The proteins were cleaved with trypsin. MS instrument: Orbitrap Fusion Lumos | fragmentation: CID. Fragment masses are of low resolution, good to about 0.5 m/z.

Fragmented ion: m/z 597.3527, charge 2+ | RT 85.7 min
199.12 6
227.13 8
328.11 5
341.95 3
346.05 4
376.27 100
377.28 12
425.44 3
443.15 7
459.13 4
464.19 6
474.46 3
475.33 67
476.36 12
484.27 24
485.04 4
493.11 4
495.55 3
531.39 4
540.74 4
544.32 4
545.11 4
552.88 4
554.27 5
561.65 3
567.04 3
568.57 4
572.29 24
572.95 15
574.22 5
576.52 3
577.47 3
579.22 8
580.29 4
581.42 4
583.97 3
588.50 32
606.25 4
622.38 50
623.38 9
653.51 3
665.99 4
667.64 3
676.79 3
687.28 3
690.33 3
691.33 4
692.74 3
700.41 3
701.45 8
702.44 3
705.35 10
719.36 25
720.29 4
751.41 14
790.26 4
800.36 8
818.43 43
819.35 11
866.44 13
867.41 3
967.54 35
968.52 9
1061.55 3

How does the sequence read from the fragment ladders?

From precursor m/z 597.3527 and charge 2+, the neutral mass comes to 1192.691 Da.

y ions: C-terminus first, starting mass water plus a proton (19.018):
y1 376.27: +357.25 = K(+229.16)
y2 475.33: +99.06 = V
y3 622.38: +147.05 = F
y4 751.41: +129.03 = E
y5 866.44: +115.03 = D
y6 967.54: +101.10 = T
How far from the last y ion to MH+? 226.16 = a gap that could be E + P, or L/I + L/I

The b ladder begins at 1.007 (a proton) and is read from the N-terminus:
b2 227.13: +226.12 = a gap that could be E + P, or L/I + L/I
b3 328.11: +100.98 = T
b4 443.15: +115.04 = D
b5 572.29: +129.14 = E
b6 719.36: +147.07 = F
b7 818.43: +99.07 = V
Spacing between the final b ion and MH+ minus water: 357.26 = K(+229.16)

These singly charged ions give only part of the sequence: [226.12]TDEFVK[+229.1629].

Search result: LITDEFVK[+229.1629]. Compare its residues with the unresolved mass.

226.12: LI, 226.168 by calculation
Whole peptide: calculated 1192.691 Da, measured 1192.691.

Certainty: very high
Peak labels: 376.27: y1; 475.33: y2; 622.38: y3; 751.41: y4; 866.44: y5; 967.54: y6; 484.27: y6²⁺; 227.13: b2; 328.11: b3; 443.15: b4; 572.29: b5; 719.36: b6; 818.43: b7; 554.27: b5-H2O; 800.36: b7-H2O; 199.12: a2; 544.32: a5; 691.33: a6; 588.50: parent-H2O²⁺; 377.28: y1 M+1; 476.36: y2 M+1; 623.38: y3 M+1; 720.29: b6 M+1; 819.35: b7 M+1; 867.41: y5 M+1; 968.52: y6 M+1